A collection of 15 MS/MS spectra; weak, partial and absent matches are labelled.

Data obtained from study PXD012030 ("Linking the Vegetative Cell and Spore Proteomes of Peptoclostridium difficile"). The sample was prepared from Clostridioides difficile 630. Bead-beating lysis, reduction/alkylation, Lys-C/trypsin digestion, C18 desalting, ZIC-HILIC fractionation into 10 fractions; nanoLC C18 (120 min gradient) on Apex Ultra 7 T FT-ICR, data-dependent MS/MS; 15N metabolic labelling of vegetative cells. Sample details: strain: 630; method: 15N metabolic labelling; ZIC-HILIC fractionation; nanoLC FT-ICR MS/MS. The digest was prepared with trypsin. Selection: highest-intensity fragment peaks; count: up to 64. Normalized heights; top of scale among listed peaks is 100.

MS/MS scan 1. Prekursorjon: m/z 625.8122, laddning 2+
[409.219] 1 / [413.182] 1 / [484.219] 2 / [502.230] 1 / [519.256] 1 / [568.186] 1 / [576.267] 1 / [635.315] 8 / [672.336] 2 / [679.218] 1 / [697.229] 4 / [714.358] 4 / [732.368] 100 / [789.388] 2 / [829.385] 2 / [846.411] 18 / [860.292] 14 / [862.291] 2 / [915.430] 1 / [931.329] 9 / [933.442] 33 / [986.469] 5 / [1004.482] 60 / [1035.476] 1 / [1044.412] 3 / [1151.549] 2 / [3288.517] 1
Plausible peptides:
  VFASNPPESFR (prob. 99%)
Share of listed intensity explained: 85%
Source protein: Hydrolase (CD630_28640, Q183V0)
Neutral mass: 1249.610 Da
Stretches of unproven order: P7-E8, S9-R11
Annotated peaks:
y3 409.219
y5 635.315
y6 732.368
y7 846.411
y8 933.442
y9 1004.482
y10 1151.549
b5 519.256
y6-H2O 714.358
y7-NH3 829.385
y8-H2O 915.430
y9-H2O 986.469
b5-NH3 502.230

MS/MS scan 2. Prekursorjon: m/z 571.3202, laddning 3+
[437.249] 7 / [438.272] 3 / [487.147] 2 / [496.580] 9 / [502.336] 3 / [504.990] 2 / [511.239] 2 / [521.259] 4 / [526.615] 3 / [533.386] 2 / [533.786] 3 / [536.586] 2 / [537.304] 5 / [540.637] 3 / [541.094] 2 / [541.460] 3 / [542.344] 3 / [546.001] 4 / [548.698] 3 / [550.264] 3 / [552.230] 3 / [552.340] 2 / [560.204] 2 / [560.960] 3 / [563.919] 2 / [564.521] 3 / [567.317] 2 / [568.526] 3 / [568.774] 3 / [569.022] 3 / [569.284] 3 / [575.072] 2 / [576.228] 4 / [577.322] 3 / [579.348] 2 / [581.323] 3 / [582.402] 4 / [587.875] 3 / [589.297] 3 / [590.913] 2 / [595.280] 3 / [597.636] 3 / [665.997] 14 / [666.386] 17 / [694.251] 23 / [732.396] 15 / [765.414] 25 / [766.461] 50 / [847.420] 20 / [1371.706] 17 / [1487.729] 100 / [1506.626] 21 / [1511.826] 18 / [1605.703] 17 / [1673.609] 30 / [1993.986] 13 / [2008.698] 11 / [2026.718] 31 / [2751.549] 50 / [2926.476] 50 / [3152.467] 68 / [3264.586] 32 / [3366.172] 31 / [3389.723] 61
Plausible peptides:
  SINRVPVVDDDNKLK (prob. 90%)
Share of listed intensity explained: 12%
Source protein: Uncharacterized CBS domain protein (CD630_34650, Q180W2)
Neutral mass: 1710.939 Da
Stretches of unproven order: S1-I2, N3-V7, N12-K15
Annotated peaks:
y4 502.336
y6 732.396
y7 847.420
y13 1511.826
b7 766.461

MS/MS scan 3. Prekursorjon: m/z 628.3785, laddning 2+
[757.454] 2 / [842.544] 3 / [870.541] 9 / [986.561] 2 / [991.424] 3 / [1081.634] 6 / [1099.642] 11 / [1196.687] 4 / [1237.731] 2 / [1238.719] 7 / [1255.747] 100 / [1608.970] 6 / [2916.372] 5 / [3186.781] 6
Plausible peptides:
  RLISSTVIPNR (prob. 99%)
Share of listed intensity explained: 81%
Source protein: DNA-directed RNA polymerase subunit beta (rpoB, Q18CF1)
Neutral mass: 1254.742 Da
Stretches of unproven order: I3-V7, P9-N10
Annotated peaks:
y9 986.561
y10 1099.642
b7 757.454
b8 870.541
b10 1081.634
a8 842.544
prec 1255.747

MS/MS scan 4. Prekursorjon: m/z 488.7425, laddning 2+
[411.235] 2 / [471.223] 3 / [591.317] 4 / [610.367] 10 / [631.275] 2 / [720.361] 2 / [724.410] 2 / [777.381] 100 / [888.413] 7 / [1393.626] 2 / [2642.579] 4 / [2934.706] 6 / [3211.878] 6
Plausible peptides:
  AQGEAEMIK (prob. 90%)
Share of listed intensity explained: 75%
Source protein: Band 7 domain-containing protein (CD630_08810, Q18A72)
Neutral mass: 975.470 Da
Stretches of unproven order: A1-Q2, A5-K9
Annotated peaks:
y5 591.317
y6 720.361
y7 777.381
y8-NH3 888.413

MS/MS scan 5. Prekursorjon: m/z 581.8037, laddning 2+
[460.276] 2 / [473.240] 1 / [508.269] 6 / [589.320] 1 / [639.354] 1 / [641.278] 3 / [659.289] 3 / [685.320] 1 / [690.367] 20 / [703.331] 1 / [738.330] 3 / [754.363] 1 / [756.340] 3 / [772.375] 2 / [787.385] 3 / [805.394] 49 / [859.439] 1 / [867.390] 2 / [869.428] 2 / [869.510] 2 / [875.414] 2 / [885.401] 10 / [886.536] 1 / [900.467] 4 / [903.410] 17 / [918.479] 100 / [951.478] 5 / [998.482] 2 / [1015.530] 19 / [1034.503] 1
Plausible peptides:
  FPLDTEAELK (prob. 99%)
Share of listed intensity explained: 89%
Source protein: Formate--tetrahydrofolate ligase (fhs, Q189R2)
Neutral mass: 1161.593 Da
Stretches of unproven order: A7-E8, L9-K10
Annotated peaks:
y4 460.276
y5 589.320
y6 690.367
y7 805.394
y8 918.479
y9 1015.530
y9++ 508.269
b4 473.240
b6 703.331
b8 903.410
y7-H2O 787.385
y8-H2O 900.467
b6-H2O 685.320
b8-H2O 885.401
b9-H2O 998.482
a8 875.414

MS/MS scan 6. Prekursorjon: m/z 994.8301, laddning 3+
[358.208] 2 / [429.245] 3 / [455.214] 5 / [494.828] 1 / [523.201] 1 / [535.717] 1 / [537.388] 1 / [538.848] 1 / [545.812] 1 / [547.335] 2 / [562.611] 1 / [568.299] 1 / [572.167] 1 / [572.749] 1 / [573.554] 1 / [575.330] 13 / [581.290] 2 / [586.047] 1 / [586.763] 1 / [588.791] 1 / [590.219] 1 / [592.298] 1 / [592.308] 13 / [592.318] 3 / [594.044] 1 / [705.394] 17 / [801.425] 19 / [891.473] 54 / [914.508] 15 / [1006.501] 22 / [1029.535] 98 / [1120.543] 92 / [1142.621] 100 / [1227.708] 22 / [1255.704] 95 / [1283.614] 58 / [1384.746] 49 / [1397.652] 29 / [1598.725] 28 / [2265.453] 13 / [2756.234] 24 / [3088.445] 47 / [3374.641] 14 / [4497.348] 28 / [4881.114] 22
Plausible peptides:
  RGTLFPELDLIESNNYNDWLYANPK (prob. 99%)
Share of listed intensity explained: 81%
Source protein: Spore coat associated protein JA (CotJA) (CD630_05960, Q189D6)
Neutral mass: 2981.468 Da
Stretches of unproven order: R1-F5, P6-E7, S13-N14, N23-K25
Annotated peaks:
y3 358.208
y4 429.245
y5 592.308
y6 705.394
y7 891.473
y8 1006.501
y9 1120.543
y10 1283.614
y11 1397.652
y13 1598.725
b5 575.330
b7 801.425
b8 914.508
b9 1029.535
b10 1142.621
b11 1255.704
b12 1384.746
a5 547.335
a11 1227.708
internal PELD 455.214
internal PELDL 568.299

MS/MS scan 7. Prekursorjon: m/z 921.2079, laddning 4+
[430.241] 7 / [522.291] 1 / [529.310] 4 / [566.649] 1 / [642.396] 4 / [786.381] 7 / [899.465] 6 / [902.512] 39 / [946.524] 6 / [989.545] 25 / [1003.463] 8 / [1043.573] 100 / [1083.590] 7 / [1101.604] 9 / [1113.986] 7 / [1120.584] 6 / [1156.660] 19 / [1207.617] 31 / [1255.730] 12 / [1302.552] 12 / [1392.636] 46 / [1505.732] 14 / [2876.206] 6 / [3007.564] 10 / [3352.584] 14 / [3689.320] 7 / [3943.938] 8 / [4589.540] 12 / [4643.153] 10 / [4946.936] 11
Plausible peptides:
  SVSMASQLIALGDADIMLVGGAENMSMSPYLVPSAR (prob. 60%)
  something else (prob. 40%)
Neutral mass: 3680.802 Da
Annotated peaks:
y4 430.241
y5 529.310
y6 642.396
y8 902.512
y9 989.545
y10 1120.584
y11 1207.617
b11 1101.604
b8-H2O 786.381
b9-H2O 899.465
b11-H2O 1083.590

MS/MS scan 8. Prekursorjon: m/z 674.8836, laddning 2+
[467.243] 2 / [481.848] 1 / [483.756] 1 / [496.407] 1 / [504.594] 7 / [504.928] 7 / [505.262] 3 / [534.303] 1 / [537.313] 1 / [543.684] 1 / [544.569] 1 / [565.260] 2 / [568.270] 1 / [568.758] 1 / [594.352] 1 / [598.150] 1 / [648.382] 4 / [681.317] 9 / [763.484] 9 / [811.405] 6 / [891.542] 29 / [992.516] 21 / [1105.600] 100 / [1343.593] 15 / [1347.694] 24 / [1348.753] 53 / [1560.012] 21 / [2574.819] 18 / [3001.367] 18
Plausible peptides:
  TADAVGAHGVIIPK (prob. 90%)
Share of listed intensity explained: 59%
Source protein: tRNA/rRNA methyltransferase, TrmH family, group3 (CD630_00550, Q18CE0)
Neutral mass: 1347.753 Da
Stretches of unproven order: T1-V5, G6-A7, H8-I11, P13-K14
Annotated peaks:
y7 763.484
y9 891.542
b11 992.516
b12 1105.600
b7-H2O 568.270
prec 1348.753

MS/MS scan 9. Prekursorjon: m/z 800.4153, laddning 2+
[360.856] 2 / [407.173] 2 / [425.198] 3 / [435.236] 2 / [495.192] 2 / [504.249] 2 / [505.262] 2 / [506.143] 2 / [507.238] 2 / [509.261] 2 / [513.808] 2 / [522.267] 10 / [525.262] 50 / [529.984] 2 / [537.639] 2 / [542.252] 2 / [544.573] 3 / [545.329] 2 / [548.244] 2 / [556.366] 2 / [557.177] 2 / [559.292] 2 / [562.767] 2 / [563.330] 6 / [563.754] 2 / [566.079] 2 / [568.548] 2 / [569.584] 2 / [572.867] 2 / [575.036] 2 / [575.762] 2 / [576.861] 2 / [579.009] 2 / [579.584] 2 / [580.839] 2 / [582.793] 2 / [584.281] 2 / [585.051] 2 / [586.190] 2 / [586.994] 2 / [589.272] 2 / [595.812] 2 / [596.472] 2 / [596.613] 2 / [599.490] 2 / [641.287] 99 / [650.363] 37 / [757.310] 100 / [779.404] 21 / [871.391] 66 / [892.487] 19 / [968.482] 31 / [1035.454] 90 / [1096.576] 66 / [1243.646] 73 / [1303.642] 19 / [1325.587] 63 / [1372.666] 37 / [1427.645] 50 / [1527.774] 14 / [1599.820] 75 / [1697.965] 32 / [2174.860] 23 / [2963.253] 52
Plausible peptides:
  INEFGFIESPYRK (prob. 99%)
Share of listed intensity explained: 27%
Source protein: DNA-directed RNA polymerase subunit beta (rpoB, Q18CF1)
Neutral mass: 1598.816 Da
Stretches of unproven order: I1-E3, G5-F6, P10-K13
Annotated peaks:
y4 563.330
y5 650.363
y6 779.404
y7 892.487
y9 1096.576
y10 1243.646
b4 504.249
prec 1599.820

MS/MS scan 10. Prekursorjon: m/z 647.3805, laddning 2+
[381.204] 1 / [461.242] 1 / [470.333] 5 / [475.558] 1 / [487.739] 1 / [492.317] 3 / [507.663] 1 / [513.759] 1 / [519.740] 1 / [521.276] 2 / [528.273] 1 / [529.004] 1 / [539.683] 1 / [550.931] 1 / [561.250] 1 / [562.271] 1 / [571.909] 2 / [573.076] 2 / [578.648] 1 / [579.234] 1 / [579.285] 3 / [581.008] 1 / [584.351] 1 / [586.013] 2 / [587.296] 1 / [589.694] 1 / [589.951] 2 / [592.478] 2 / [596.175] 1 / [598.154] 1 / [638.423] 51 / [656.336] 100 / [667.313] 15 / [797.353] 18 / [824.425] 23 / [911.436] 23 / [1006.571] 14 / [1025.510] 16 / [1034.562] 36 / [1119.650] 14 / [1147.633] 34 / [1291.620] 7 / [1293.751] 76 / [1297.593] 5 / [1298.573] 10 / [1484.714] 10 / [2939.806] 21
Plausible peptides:
  ALAERDPAPILK (prob. 90%)
Share of listed intensity explained: 59%
Source protein: Bifunctional carbon monoxide dehydrogenase/acetyl-CoA synthase, methyltransferase subunit (CD630_07270, Q189S6)
Neutral mass: 1292.746 Da
Stretches of unproven order: A1-D6, P7-A8, L11-K12
Annotated peaks:
y4 470.333
y6 638.423
b6 656.336
b8 824.425
b9++ 461.242
b10 1034.562
a10 1006.571
prec 1293.751
internal PAPIL 492.317

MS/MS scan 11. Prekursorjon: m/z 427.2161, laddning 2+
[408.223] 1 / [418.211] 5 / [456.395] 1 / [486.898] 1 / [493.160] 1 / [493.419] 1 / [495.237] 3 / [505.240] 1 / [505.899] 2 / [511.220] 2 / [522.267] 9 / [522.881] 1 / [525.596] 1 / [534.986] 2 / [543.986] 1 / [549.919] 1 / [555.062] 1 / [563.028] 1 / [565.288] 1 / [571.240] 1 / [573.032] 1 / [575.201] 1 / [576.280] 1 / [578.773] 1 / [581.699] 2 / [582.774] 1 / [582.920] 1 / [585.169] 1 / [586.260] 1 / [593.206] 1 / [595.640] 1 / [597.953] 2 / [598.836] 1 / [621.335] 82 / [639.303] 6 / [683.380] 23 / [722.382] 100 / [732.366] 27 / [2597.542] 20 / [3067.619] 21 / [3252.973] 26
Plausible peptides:
  MTVNNFK (prob. 95%)
Share of listed intensity explained: 55%
Source protein: DUF3298 domain-containing protein (CD630_35800, Q181I4)
Neutral mass: 852.418 Da
Stretches of unproven order: N5-K7
Annotated peaks:
y3 408.223
y4 522.267
y5 621.335
y6 722.382
y4-NH3 505.240
prec-H2O++ 418.211

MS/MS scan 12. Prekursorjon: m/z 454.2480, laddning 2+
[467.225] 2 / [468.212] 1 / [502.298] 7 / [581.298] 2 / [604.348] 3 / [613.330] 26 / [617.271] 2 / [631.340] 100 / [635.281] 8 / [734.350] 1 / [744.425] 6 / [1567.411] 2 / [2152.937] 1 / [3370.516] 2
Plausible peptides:
  YIEGANLK (prob. 90%)
Share of listed intensity explained: 85%
Source protein: Aminotransferase (CD630_30320, Q184M0)
Neutral mass: 906.481 Da
Stretches of unproven order: G4-K8
Annotated peaks:
y5 502.298
y6 631.340
y7 744.425
y6-H2O 613.330

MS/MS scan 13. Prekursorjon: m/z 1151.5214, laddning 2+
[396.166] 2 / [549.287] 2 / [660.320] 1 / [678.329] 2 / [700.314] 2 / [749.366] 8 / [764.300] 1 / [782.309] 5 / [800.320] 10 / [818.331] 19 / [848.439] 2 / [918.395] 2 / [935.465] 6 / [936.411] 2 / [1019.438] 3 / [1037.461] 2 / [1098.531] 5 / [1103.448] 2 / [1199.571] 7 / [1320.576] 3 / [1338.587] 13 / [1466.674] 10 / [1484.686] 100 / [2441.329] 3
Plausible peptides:
  HEFTTSDPGMTYSVAETSVDK (prob. 90%)
Share of listed intensity explained: 84%
Source protein: Cytosol non-specific dipeptidase (pepD, Q189Q4)
Neutral mass: 2301.028 Da
Stretches of unproven order: H1-D7, P8-M10, T17-K21
Annotated peaks:
y5 549.287
y6 678.329
y7 749.366
y8 848.439
y9 935.465
y10 1098.531
y11 1199.571
y14 1484.686
b7 818.331
b10 1103.448
y6-H2O 660.320
y14-H2O 1466.674
y18-NH3++ 936.411
b3-H2O 396.166
b7-H2O 800.320

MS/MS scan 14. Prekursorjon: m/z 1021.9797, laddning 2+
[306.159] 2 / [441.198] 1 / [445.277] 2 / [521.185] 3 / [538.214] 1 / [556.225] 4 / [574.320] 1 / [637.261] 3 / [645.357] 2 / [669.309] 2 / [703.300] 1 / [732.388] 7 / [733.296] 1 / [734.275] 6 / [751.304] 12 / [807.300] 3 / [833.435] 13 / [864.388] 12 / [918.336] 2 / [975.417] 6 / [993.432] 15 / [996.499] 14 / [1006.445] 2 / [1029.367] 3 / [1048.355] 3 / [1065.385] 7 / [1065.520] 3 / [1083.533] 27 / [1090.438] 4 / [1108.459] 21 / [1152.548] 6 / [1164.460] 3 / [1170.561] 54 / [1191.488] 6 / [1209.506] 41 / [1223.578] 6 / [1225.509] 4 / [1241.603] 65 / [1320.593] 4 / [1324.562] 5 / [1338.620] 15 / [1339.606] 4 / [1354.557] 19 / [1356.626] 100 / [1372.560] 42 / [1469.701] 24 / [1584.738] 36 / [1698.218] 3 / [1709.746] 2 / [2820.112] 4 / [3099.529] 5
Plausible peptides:
  EESIDIDASSYTSAENLAK (prob. 99%)
Share of listed intensity explained: 60%
Source protein: Precursor of the S-layer proteins (slpA, Q183M8)
Neutral mass: 2041.945 Da
Stretches of unproven order: E1-I4, N16-K19
Annotated peaks:
y4 445.277
y5 574.320
y6 645.357
y7 732.388
y8 833.435
y9 996.499
y10 1083.533
y11 1170.561
y12 1241.603
y13 1356.626
y14 1469.701
y15 1584.738
y10-H2O 1065.520
y11-H2O 1152.548
y13-H2O 1338.620
y13-NH3 1339.606
b4-H2O 441.198
b5-H2O 556.225
b6-H2O 669.309

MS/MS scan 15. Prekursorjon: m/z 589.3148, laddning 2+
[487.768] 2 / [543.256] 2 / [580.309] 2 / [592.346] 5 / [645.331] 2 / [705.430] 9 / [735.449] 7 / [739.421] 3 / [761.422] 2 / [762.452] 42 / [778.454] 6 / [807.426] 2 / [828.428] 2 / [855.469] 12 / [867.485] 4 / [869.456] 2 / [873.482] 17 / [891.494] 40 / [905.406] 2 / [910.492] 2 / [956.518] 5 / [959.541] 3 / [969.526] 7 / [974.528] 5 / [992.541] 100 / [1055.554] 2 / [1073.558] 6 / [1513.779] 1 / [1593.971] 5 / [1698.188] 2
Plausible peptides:
  NATEGINFLAK (prob. 99%)
Share of listed intensity explained: 74%
Source protein: Aminotransferase (CD630_30320, Q184M0)
Neutral mass: 1176.615 Da
Stretches of unproven order: N1-A2, N7-K11
Annotated peaks:
y5 592.346
y6 705.430
y7 762.452
y8 891.494
y9 992.541
y8-H2O 873.482
y9-H2O 974.528
y9-H2O++ 487.768
prec-H2O++ 580.309